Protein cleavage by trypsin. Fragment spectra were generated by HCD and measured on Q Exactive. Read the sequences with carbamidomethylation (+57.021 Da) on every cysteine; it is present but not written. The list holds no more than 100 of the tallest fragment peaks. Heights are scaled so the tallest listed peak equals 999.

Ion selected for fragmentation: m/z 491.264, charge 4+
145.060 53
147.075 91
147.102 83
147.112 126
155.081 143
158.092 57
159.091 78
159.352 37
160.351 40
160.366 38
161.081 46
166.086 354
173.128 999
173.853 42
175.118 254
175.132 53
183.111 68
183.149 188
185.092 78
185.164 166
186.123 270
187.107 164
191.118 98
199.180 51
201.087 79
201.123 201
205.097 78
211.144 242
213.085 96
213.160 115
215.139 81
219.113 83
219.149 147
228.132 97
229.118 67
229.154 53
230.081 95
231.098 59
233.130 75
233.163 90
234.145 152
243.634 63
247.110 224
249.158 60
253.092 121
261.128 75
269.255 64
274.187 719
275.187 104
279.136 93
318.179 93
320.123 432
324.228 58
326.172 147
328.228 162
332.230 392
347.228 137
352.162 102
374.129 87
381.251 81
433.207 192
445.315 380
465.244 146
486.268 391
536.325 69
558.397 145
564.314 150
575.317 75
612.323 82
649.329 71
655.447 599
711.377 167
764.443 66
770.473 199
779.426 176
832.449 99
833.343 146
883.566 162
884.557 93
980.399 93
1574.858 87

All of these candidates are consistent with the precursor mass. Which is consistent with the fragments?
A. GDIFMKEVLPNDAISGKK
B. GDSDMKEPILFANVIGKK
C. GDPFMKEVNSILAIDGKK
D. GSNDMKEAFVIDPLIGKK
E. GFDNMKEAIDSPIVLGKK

It is D, GSNDMKEAFVIDPLIGKK. For the b and y ions, the match counts are 4 for A, 3 for B, 2 for C, 12 for D and 5 for E.

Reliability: 0.99
Labelled peaks: 145.06 b2; 147.11 y1; 318.18 int AFV; 324.23 int PLI; 326.17 int IDP; 328.23 y6(2+); 332.23 y3; 374.13 b4; 381.25 int PLIG; 445.32 y4; 558.40 y5; 655.45 y6; 770.47 y7; 833.34 b8; 883.57 y8; 980.40 b9
Probably mixed in: VLHDVFIYPDVR [z=3] - 175.12 y1; 213.16 b2; 274.19 y2; 465.24 b4; 486.27 y4; 564.31 b5; 649.33 y5; 711.38 b6